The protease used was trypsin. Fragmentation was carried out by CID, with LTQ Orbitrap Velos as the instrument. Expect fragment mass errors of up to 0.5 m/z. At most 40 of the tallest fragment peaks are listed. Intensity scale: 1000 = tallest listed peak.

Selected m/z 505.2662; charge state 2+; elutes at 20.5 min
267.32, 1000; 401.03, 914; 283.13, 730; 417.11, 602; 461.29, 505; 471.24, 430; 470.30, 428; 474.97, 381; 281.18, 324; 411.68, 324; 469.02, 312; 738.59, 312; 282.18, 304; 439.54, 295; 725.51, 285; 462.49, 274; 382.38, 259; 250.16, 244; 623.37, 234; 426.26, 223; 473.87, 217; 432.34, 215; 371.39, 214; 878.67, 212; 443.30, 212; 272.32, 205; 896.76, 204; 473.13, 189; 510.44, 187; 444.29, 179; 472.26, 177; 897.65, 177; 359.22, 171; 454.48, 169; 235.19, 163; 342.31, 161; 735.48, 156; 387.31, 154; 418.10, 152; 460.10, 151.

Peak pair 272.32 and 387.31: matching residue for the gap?
The spacing comes out at 114.99. That corresponds to aspartate (D), residue mass 115.03.

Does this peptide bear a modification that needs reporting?
Yes. To be listed: a heavy SILAC label on K9.

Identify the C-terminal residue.
K, lysine.

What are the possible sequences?
IGTDIQDNK[Label:13C(6)], probability 99%

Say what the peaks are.
267.32 y2
272.32 b3
382.38 y3
387.31 b4
510.44 y4
623.37 y5
725.51 b7-H2O
738.59 y6
896.76 y8

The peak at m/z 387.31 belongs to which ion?
The m/z 387.31 peak is b4, meaning the first 4 residues (IGTD), charge 1+.